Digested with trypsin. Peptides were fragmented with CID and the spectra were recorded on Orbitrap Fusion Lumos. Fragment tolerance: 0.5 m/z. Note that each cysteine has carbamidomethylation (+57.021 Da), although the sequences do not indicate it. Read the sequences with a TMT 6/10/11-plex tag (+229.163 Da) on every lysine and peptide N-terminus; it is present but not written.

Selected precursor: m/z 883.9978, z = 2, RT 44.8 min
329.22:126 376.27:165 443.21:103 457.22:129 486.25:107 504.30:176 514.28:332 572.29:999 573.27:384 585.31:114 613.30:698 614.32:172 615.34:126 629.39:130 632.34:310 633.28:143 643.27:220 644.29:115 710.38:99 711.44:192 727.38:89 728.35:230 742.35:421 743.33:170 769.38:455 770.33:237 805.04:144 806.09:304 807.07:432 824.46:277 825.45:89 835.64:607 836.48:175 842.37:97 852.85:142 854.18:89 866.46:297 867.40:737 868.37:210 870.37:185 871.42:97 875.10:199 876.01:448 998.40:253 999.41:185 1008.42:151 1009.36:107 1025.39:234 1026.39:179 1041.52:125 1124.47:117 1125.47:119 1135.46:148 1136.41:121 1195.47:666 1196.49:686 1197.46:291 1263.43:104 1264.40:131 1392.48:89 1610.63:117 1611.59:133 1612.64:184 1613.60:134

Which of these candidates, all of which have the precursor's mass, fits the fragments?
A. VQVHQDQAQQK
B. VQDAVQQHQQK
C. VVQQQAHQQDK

B. b and y ions with a match: 7 for A, 16 for B and 3 for C.

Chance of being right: 99%
Interpreted peaks: b1 at 329.22 | y1 at 376.27 | b2 at 457.22 | y2-18 at 486.25 | y2 at 504.30 | b3 at 572.29 | b3 isotope at 573.27 | y3 at 632.34 | y3 isotope at 633.28 | b4 at 643.27 | b4 isotope at 644.29 | b5 at 742.35 | b5 isotope at 743.33 | y4 at 769.38 | y4 isotope at 770.33 | a6 at 842.37 | b6 at 870.37 | b6 isotope at 871.42 | precursor-18^2 at 875.10 | b7 at 998.40 | b7 isotope at 999.41 | y6-17 at 1008.42 | y6-17 isotope at 1009.36 | y6 at 1025.39 | y6 isotope at 1026.39 | y7 at 1124.47 | b8 at 1135.46 | b8 isotope at 1136.41 | y8 at 1195.47